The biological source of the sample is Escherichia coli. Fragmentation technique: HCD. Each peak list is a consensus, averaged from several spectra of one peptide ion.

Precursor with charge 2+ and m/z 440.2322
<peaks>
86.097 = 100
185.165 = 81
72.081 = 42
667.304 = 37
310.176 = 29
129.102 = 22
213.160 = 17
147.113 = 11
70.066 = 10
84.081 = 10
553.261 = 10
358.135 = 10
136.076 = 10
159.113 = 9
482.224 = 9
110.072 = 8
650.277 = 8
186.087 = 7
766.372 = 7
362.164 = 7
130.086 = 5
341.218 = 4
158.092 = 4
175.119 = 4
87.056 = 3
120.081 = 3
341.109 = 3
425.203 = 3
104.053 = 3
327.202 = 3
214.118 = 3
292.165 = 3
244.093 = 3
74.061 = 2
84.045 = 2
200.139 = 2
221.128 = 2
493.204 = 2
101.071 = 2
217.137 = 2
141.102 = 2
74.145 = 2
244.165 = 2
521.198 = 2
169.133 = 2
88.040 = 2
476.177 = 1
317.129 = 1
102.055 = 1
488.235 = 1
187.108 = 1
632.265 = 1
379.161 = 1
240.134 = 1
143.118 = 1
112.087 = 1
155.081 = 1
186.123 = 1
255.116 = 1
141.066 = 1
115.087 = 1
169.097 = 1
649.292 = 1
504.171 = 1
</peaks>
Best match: LVNAGDYK, 0.99
Mods: none | Elemental formula: C39H62N10O13 | Bonds covered: 7 of 7 | Protein match: Sulfite reductase [NADPH] flavoprotein alpha-component (cysJ, P38038) | Location: 95-102
Fragment assignments:
147.11,y1+
310.18,y2+
425.20,y3+
482.22,y4+
553.26,y5+
667.30,y6+
766.37,y7+
213.16,b2+
327.20,b3+
129.10,y1-H2O+
130.09,y1-NH3+
292.17,y2-H2O+
649.29,y6-H2O+
650.28,y6-NH3+
185.17,a2+
158.09,int(NA-CO)
186.09,int(NA)
186.12,int(VN-CO)
214.12,int(VN)
244.09,int(AGD)
358.14,int(NAGD)
72.08,immonium V
84.08,immonium K-NH3
86.10,immonium L/I
87.06,immonium N
88.04,immonium D
136.08,immonium Y